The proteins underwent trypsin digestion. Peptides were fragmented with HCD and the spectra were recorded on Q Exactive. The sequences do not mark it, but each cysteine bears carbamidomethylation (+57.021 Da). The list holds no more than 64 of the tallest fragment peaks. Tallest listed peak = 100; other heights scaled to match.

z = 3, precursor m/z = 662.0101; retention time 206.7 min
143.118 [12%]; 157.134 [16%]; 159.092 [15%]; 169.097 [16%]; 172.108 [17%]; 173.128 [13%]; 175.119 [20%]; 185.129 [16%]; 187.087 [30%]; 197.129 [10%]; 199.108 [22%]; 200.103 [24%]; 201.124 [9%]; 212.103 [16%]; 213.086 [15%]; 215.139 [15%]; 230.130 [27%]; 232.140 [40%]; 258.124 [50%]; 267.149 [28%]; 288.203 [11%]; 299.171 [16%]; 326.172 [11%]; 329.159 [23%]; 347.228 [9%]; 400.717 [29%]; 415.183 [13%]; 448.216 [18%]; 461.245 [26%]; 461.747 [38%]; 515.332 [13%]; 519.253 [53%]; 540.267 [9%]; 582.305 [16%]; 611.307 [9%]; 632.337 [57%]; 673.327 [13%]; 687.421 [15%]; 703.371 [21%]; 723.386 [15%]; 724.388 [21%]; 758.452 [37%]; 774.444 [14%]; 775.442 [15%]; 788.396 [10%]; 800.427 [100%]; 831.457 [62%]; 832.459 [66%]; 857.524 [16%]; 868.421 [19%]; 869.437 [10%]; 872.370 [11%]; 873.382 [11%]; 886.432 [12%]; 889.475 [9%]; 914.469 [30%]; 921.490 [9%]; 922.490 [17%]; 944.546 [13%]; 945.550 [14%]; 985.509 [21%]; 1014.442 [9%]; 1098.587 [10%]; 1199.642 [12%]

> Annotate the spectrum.
- 175.119: y1 +R
- 232.140: y2 +G
- 448.216: y4 +TD
- 519.253: y5 +A
- 632.337: y6 +L
- 703.371: y7 +A
- 800.427: y8 +P
- 400.717: y8^2
- 914.469: y9 +N
- 985.509: y10 +A
- 1098.587: y11 +L
- 1199.642: y12 +T
- 258.124: b2 +AW
- 329.159: b3 +A
- 886.432: b8
- 868.421: b8-H2O
- 230.130: a2
- 157.134: AL-CO internal
- 169.097: PA internal
- 185.129: AL internal
- 197.129: IT-H2O internal
- 212.103: NP internal
- 215.139: IT internal
- 299.171: LAN internal
- 415.183: ALDD internal
- 159.092: imm(W)

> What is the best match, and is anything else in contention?
#1 AWALDDITLANPALATDGR | 99%

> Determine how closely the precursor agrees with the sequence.
Using the theoretical m/z of 662.0093, one obtains an error of +1.2 ppm.